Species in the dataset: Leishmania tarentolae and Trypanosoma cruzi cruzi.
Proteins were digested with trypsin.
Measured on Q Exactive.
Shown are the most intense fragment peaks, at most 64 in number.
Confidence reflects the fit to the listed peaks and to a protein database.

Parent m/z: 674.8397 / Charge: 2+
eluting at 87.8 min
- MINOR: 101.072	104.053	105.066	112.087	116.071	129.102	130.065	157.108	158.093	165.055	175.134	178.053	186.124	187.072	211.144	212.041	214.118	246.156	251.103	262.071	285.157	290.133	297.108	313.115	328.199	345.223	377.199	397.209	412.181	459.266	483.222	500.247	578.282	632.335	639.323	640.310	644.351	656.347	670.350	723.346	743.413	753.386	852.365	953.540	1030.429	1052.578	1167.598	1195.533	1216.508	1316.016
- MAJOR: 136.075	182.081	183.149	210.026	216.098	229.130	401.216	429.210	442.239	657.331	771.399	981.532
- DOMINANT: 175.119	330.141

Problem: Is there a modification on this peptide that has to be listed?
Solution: No, nothing to report.

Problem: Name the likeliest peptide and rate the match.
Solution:
  VRDAVETPIADY, 0.99

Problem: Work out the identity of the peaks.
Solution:
112.09 imm(R-NH3)
136.08 imm(Y)
182.08 y1
297.11 y2
377.20 b7-H2O 2+
442.24 b4
578.28 y5
670.35 b6
753.39 b7-H2O
771.40 b7
953.54 a9
981.53 b9
1052.58 b10
1167.60 b11

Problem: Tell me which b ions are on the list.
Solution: b4, b6, b7, b9, b10 and b11.

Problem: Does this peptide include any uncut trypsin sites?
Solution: 1; cleavage was missed after R2.

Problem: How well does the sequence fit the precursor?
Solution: The computed m/z is 674.8408; the error is therefore -1.6 ppm.

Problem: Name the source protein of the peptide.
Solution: Uncharacterized protein (LtaPh_2702300, A0A640KIW7, Leishmania tarentolae), residues 176 to 187.